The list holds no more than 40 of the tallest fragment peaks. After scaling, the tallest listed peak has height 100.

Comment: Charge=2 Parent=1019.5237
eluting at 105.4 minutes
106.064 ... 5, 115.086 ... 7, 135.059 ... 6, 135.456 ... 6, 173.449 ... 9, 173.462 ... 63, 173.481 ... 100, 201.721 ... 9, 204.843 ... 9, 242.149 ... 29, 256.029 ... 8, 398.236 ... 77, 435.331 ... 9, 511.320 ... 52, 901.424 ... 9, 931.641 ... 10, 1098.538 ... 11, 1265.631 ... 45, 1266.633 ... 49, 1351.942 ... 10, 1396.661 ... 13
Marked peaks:
- 901.424: y7
- 1265.631: y11
- 1396.661: y12
- 242.149: b2
- 398.236: b4
- 511.320: b5
- 115.086: a1
- 1266.633: y11 iso1
Likeliest peptide: (carb)-VVVGLMMPAPVYDAYELK
Probability: 40%

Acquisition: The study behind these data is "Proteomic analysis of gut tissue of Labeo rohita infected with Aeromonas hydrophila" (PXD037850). Sample organism: Labeo rohita. Sample conditions: material: intestine tissue; treatment: vehicle (PBS injection); time: 48 hours post infection. Peptides were produced with trypsin as the protease. The fragmentation method was HCD, and the measurements were made on Orbitrap Fusion.